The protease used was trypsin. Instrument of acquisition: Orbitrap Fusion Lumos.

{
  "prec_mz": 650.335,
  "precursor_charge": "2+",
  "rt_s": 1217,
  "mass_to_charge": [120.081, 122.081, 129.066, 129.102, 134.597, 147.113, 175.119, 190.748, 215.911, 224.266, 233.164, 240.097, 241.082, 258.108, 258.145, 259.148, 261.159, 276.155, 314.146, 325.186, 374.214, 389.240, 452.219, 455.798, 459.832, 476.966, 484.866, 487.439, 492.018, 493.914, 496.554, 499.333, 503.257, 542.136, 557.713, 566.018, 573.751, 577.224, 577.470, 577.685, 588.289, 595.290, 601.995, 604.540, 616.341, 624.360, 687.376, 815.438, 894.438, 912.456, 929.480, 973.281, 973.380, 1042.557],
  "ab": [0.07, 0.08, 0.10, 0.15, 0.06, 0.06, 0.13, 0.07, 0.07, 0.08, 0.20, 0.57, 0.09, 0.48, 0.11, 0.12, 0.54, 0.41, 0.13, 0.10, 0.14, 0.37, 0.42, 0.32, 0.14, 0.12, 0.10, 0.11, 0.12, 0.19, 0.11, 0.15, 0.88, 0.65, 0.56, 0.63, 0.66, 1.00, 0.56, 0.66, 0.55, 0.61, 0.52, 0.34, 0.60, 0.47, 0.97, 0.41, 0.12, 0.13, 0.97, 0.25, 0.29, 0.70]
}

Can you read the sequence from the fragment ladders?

With m/z 650.335 and charge 2+, the precursor has a neutral mass of 1298.655 Da.

Reading from the C-terminal end, the y series starts at water plus a proton (19.018):
y1 175.119: +156.101 = R
y3 374.214: +199.095 = a gap that could be A + Q
y4 503.257: +129.043 = E
y5 616.341: +113.084 = L/I
y6 687.376: +71.035 = A
y7 815.438: +128.062 = Q
y8 929.480: +114.042 = N
y9 1042.557: +113.077 = L/I
Gap from the last y ion to MH+: 257.11 = a gap that could be A + W, or E + Q

These singly charged ions give only part of the sequence: [257.11]LNQALE[199.095]R. Each L may be isoleucine.

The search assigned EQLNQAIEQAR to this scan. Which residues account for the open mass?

257.11: EQ, 257.101 by calculation
199.095: QA, 199.096 by calculation
Peptide mass: 1298.658 Da (calculated).

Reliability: 99%
Peaks accounted for:
175.119: y1+
374.214: y3+
503.257: y4+
616.341: y5+
687.376: y6+
815.438: y7+
929.480: y8+
1042.557: y9+
258.108: b2+
912.456: y8-NH3+
240.097: b2-H2O+
241.082: b2-NH3+
314.146: NQA internal